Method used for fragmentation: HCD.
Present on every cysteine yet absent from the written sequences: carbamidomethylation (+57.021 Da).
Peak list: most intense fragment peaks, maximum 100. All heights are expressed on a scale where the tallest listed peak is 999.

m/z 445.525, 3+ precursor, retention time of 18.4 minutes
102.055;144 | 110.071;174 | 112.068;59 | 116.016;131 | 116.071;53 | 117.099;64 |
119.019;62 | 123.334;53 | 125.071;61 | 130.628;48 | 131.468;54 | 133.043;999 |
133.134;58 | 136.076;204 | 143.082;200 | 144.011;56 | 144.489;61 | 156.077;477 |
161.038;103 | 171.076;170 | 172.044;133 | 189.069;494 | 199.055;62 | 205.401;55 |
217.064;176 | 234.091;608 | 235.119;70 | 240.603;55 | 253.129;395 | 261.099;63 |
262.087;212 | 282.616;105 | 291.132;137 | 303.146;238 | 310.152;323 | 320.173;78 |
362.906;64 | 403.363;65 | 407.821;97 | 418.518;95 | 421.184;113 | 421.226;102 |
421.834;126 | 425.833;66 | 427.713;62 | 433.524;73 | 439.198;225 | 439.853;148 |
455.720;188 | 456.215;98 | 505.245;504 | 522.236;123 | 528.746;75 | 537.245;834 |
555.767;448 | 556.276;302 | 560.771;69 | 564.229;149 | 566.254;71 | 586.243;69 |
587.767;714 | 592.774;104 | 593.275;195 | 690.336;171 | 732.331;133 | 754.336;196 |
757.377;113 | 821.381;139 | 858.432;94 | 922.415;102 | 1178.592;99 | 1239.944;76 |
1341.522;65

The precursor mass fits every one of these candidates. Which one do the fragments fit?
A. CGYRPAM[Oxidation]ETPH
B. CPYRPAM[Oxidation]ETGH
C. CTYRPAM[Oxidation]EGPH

C, sequence CTYRPAM[Oxidation]EGPH. Ion matches (b and y): 3 for A, 2 for B and 9 for C.

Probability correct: 99%
Peak labels: 133.043 is a1 | 537.245 is y9++ | 587.767 is y10++ | 234.091 is a2 | 505.245 is y9-CH4SO++ | 156.077 is y1 | 253.129 is y2 | 310.152 is y3 | 439.198 is y4 | 262.087 is b2 | 136.076 is imm. Y | 455.720 is y8++ | 110.071 is imm. H | 564.229 is b4-NH3 | 439.853 is precursor-NH3+++ | 102.055 is imm. E | 291.132 is b4++ | 522.236 is y5-CH4SO | 421.184 is y4-H2O | 282.616 is b4-NH3++ | 320.173 is int(YR) | 235.119 is y2-H2O